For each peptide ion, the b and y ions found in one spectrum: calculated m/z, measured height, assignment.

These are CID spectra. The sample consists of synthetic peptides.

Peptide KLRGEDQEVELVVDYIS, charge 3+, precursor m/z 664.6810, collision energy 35
<peaks>
1. 219.1339 1 (y(2))
2. 228.1581 1 (b(4)^2)
3. 242.1863 1 (b(2))
4. 350.1928 1 (b(6)^2)
5. 382.1973 1 (y(3))
6. 398.2874 1 (b(3))
7. 414.2221 1 (b(7)^2)
8. 455.3089 1 (b(4))
9. 497.2242 1 (y(4))
10. 528.2776 3 (b(9)^2)
11. 584.3515 3 (b(5))
12. 596.2926 3 (y(5))
13. 649.3409 6 (b(11)^2)
14. 695.3610 1 (y(6))
15. 698.8752 9 (b(12)^2)
16. 748.4094 6 (b(13)^2)
17. 805.9229 28 (b(14)^2)
18. 808.4451 2 (y(7))
19. 827.4370 2 (b(7))
20. 875.9283 3 (y(15)^2)
21. 887.4545 100 (b(15)^2)
22. 932.4703 3 (y(16)^2)
23. 937.4877 1 (y(8))
24. 943.9965 25 (b(16)^2)
25. 956.4796 1 (b(8))
26. 1036.5562 1 (y(9))
27. 1055.5480 1 (b(9))
28. 1165.5988 1 (y(10))
29. 1184.5906 1 (b(10))
30. 1293.6572 1 (y(11))
31. 1297.6747 1 (b(11))
</peaks>

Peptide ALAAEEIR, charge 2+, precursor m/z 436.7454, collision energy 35
<peaks>
1. 175.1190 4 (y(1))
2. 185.1284 38 (b(2))
3. 256.1656 17 (b(3))
4. 273.6477 1 (y(4)^2)
5. 288.2030 7 (y(2))
6. 309.1663 1 (y(5)^2)
7. 327.2027 11 (b(4))
8. 344.6848 13 (y(6)^2)
9. 401.2269 6 (y(7)^2)
10. 417.2456 10 (y(3))
11. 456.2453 4 (b(5))
12. 546.2882 25 (y(4))
13. 585.2878 4 (b(6))
14. 617.3253 33 (y(5))
15. 688.3624 100 (y(6))
16. 698.3719 4 (b(7))
17. 801.4465 1 (y(7))
</peaks>

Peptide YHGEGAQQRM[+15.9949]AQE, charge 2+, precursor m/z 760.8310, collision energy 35
<peaks>
1. 301.1295 17 (b(2))
2. 358.1510 5 (b(3))
3. 436.1883 3 (b(8)^2)
4. 487.1936 10 (b(4))
5. 494.1915 2 (y(4))
6. 517.7378 2 (y(9)^2)
7. 582.2591 2 (y(10)^2)
8. 587.7565 5 (b(10)^2)
9. 610.7698 3 (y(11)^2)
10. 615.2521 6 (b(6))
11. 623.2751 10 (b(11)^2)
12. 650.2927 11 (y(5))
13. 679.2993 25 (y(12)^2)
14. 687.3044 68 (b(12)^2)
15. 743.3107 100 (b(7))
16. 778.3512 9 (y(6))
17. 871.3693 5 (b(8))
18. 977.4469 7 (y(8))
19. 1027.4705 3 (b(9))
20. 1034.4684 23 (y(9))
21. 1174.5059 2 (b(10))
22. 1220.5325 52 (y(11))
23. 1245.5430 6 (b(11))
</peaks>

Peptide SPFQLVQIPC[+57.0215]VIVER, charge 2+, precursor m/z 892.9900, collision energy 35
<peaks>
1. 304.1616 1 (y(2))
2. 332.1605 1 (b(3))
3. 403.2299 5 (y(3))
4. 460.2191 5 (b(4))
5. 493.2786 1 (y(8)^2)
6. 516.3140 7 (y(4))
7. 557.3079 1 (y(9)^2)
8. 573.3031 9 (b(5))
9. 606.8421 1 (y(10)^2)
10. 615.3824 1 (y(5))
11. 663.3841 1 (y(11)^2)
12. 672.3715 16 (b(6))
13. 727.4134 2 (y(12)^2)
14. 775.4131 1 (y(6))
15. 800.4301 16 (b(7))
16. 849.4740 2 (y(14)^2)
17. 872.4658 100 (y(7))
18. 913.5142 32 (b(8))
19. 985.5499 26 (y(8))
20. 1010.5670 1 (b(9))
21. 1113.6085 35 (y(9))
22. 1170.5975 1 (b(10))
23. 1212.6769 19 (y(10))
24. 1269.6660 3 (b(11))
25. 1325.7610 6 (y(11))
26. 1382.7501 4 (b(12))
27. 1453.8196 1 (y(12))
28. 1481.8185 1 (b(13))
29. 1600.8879 1 (y(13))
30. 1610.8611 1 (b(14))
</peaks>

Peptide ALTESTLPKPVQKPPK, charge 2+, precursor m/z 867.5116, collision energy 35
<peaks>
1. 244.1656 1 (y(2))
2. 286.1761 1 (b(3))
3. 341.2183 36 (y(3))
4. 415.2187 3 (b(4))
5. 461.2976 1 (y(8)^2)
6. 469.3133 5 (y(4))
7. 471.2687 1 (b(9)^2)
8. 502.2508 1 (b(5))
9. 566.3661 3 (y(10)^2)
10. 569.3293 1 (b(11)^2)
11. 597.3719 3 (y(5))
12. 603.2985 6 (b(6))
13. 633.3586 1 (b(12)^2)
14. 660.4059 10 (y(12)^2)
15. 696.4403 2 (y(6))
16. 697.4061 2 (b(13)^2)
17. 716.3825 6 (b(7))
18. 724.9272 4 (y(13)^2)
19. 745.9325 12 (b(14)^2)
20. 775.4510 20 (y(14)^2)
21. 793.4930 22 (y(7))
22. 794.4589 11 (b(15)^2)
23. 813.4352 3 (b(8))
24. 921.5880 3 (y(8))
25. 941.5302 2 (b(9))
26. 1018.6407 100 (y(9))
27. 1038.5830 1 (b(10))
28. 1131.7249 11 (y(10))
29. 1137.6514 2 (b(11))
30. 1232.7725 6 (y(11))
31. 1265.7100 4 (b(12))
32. 1319.8046 4 (y(12))
33. 1393.8049 66 (b(13))
34. 1448.8472 1 (y(13))
35. 1490.8577 1 (b(14))
36. 1549.8948 1 (y(14))
37. 1587.9105 1 (b(15))
</peaks>

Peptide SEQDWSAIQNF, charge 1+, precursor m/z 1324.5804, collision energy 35
<peaks>
1. 408.1878 4 (y(3))
2. 460.1674 14 (b(4))
3. 521.2719 8 (y(4))
4. 592.3090 7 (y(5))
5. 646.2467 26 (b(5))
6. 679.3409 26 (y(6))
7. 733.2787 18 (b(6))
8. 804.3159 43 (b(7))
9. 865.4203 12 (y(7))
10. 917.4000 100 (b(8))
11. 980.4472 4 (y(8))
12. 1045.4585 42 (b(9))
13. 1108.5059 9 (y(9))
14. 1159.5015 32 (b(10))
15. 1237.5483 3 (y(10))
</peaks>

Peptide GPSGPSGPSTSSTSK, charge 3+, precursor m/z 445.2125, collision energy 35
<peaks>
1. 147.1128 2 (y(1))
2. 155.0815 13 (b(2))
3. 168.0999 1 (y(3)^2)
4. 211.6159 2 (y(4)^2)
5. 234.1448 2 (y(2))
6. 242.1135 21 (b(3))
7. 255.1319 3 (y(5)^2)
8. 299.1350 19 (b(4))
9. 305.6558 15 (y(6)^2)
10. 335.1925 3 (y(3))
11. 349.1718 9 (y(7)^2)
12. 396.1878 9 (b(5))
13. 397.6982 37 (y(8)^2)
14. 422.2245 56 (y(4))
15. 469.7249 12 (y(10)^2)
16. 483.2198 26 (b(6))
17. 509.2566 100 (y(5))
18. 518.2513 15 (y(11)^2)
19. 540.2413 33 (b(7))
20. 546.7620 23 (y(12)^2)
21. 590.2780 22 (y(13)^2)
22. 610.3043 43 (y(6))
23. 637.2940 4 (b(8))
24. 638.8044 1 (y(14)^2)
25. 697.3363 17 (y(7))
26. 724.3260 18 (b(9))
27. 794.3890 2 (y(8))
28. 825.3737 10 (b(10))
29. 912.4058 1 (b(11))
</peaks>